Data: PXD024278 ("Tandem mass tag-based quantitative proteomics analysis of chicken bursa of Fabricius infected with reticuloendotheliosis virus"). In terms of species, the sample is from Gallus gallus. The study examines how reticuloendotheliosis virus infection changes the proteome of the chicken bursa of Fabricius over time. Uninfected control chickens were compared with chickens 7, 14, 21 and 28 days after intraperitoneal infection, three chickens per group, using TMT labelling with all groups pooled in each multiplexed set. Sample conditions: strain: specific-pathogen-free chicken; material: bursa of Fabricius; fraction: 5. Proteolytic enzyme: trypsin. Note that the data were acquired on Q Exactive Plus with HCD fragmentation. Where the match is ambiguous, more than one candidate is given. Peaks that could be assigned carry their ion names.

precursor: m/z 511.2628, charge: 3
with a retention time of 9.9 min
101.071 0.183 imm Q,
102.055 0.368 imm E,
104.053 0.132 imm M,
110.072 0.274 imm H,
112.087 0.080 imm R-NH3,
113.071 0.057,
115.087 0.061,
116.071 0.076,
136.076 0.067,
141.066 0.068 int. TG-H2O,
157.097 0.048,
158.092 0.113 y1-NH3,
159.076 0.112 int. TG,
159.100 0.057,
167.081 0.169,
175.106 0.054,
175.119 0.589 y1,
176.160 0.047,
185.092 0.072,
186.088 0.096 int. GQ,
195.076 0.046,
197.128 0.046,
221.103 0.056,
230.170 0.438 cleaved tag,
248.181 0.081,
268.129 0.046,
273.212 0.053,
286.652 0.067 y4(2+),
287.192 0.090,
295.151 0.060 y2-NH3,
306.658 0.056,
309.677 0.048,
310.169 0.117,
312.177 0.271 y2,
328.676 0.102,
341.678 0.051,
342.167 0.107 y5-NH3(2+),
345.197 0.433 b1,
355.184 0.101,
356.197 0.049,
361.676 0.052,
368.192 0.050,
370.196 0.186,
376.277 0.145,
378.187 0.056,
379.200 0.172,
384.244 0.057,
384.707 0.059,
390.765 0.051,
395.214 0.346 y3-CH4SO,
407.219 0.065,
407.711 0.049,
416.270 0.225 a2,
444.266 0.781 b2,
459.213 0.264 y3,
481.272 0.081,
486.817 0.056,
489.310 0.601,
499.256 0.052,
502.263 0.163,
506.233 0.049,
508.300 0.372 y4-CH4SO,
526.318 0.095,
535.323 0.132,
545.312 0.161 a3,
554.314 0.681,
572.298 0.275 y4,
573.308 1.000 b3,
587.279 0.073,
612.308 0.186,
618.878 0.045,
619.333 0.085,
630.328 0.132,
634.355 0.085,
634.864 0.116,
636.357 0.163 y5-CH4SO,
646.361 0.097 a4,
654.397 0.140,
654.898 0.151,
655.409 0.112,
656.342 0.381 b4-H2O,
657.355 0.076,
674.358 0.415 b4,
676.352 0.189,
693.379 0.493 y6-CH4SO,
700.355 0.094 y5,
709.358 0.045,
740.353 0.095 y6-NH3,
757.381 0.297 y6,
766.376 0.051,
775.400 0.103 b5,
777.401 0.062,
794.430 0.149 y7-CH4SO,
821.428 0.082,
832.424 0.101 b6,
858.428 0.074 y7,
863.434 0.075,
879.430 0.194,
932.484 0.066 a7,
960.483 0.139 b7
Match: (tmt)-DVETTGQIM(ox)HR
Assignment confidence: 99%
Bonds covered: 10 of 10; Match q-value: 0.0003; Measured neutral mass: 1530.767 Da; Order not fixed by the main ion series: none